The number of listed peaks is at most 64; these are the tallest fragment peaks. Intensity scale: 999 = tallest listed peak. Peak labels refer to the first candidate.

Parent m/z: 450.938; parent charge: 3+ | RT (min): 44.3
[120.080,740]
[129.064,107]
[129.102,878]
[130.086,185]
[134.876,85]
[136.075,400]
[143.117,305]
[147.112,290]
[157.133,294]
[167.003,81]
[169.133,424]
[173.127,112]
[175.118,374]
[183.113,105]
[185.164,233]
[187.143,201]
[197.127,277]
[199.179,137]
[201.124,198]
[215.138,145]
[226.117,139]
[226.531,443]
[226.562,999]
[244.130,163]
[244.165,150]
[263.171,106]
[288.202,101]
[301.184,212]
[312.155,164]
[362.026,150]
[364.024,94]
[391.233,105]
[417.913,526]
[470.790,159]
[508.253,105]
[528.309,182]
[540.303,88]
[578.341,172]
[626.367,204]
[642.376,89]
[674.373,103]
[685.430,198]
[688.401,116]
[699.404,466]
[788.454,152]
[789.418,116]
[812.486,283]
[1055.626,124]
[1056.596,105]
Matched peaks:
129.102	y1-H2O
130.086	y1-NH3
147.112	y1
169.133	a2
197.127	b2
244.165	y2
301.184	y3
312.155	int PVD
417.913	y12+++
470.790	y9++
528.309	y10++
626.367	y12++
642.376	y6
699.404	y7
812.486	y8
1055.626	y10
Sequence: VPVDKIGEVIGPK
Match probability: 0.99
Close rivals: none close
Chemical formula: C62H107N15O18; Calculated mass: 1349.7919 Da; Intensity explained: 40%; Backbone bonds with an ion: 10 of 12; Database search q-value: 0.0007; Residues the ladder does not order: E8-I10

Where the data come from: Experimental condition: material: tomb wall material. Proteins were subjected to digestion with trypsin. The instrument in this experiment was Orbitrap Exploris 480; ions were fragmented by HCD.